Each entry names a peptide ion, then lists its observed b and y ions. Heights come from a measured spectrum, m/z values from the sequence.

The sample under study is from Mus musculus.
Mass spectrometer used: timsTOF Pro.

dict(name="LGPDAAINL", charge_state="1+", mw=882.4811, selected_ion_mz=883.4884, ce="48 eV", mz=np.array([454.23,525.27,638.35,713.38,752.39,770.40]), int=np.array([39,100,52,49,43,7]), annotation=["b5","b6","b7","y7","b8","y8"])

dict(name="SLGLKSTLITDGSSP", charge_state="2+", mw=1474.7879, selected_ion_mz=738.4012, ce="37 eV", mz=np.array([371.23,563.23,586.36,687.40,800.49,890.45,913.57,1014.62]), int=np.array([38,54,22,83,75,53,100,20]), annotation=["b4","y6","b6","b7","b8","y9","b9","b10"])

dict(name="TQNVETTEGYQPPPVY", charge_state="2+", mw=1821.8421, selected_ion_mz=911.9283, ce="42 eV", mz=np.array([344.16,378.20,443.22,475.26,572.27,572.31,673.32,700.37,774.36,903.41,960.43,1049.49]), int=np.array([23,32,32,100,33,91,13,11,11,34,19,7]), annotation=["b3","y3","b4","y4","b5","y5","b6","y6","b7","b8","b9","y9"])

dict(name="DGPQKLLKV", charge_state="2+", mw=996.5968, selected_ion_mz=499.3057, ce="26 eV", mz=np.array([359.27,398.17,472.35,600.44,639.35,728.50,752.43,825.56,880.53]), int=np.array([28,50,49,37,36,29,100,53,19]), annotation=["y3","b4","y4","y5","b6","y6","b7","y7","b8"])